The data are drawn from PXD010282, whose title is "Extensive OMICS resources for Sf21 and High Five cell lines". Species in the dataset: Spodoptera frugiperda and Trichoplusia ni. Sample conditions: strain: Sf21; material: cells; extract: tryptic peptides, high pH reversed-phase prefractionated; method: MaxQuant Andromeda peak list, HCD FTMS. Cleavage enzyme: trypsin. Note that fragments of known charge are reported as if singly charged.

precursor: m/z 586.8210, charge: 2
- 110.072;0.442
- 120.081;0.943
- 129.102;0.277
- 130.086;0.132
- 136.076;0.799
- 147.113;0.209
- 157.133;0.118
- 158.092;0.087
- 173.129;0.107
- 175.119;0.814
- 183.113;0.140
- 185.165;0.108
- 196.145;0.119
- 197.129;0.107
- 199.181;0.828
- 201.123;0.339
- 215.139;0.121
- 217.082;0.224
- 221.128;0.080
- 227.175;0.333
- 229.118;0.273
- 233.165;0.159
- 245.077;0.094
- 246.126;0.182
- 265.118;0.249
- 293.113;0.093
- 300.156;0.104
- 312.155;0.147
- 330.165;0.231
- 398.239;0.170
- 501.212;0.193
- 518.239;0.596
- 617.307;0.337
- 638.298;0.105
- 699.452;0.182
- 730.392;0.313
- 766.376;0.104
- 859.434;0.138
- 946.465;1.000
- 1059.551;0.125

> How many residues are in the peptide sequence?
Its length is 10 residues.

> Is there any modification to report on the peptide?
Negative.

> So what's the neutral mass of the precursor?
1171.627 Da, from (m/z − 1.00728) × 2.

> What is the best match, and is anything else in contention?
ILSEIVPMDR 99%

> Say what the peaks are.
175.119 y1 +R, 518.239 y4 +PMD, 617.307 y5 +V, 730.392 y6 +I, 859.434 y7 +E, 946.465 y8 +S, 1059.551 y9 +L, 227.175 b2 +IL, 158.092 y1-NH3, 501.212 y4-NH3, 300.156 y5-H2O 2+, 199.181 a2, 173.129 int(LS-CO), 183.113 int(LS-H2O), 197.129 int(VP), 201.123 int(LS), 217.082 int(SE), 312.155 int(LSE-H2O), 330.165 int(LSE)

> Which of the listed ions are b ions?
b2.

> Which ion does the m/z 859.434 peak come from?
mz=859.434; ion=y7; description=the last 7 residues (EIVPMDR), charge 1+

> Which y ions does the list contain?
y1, y4, y5, y6, y7, y8 and y9.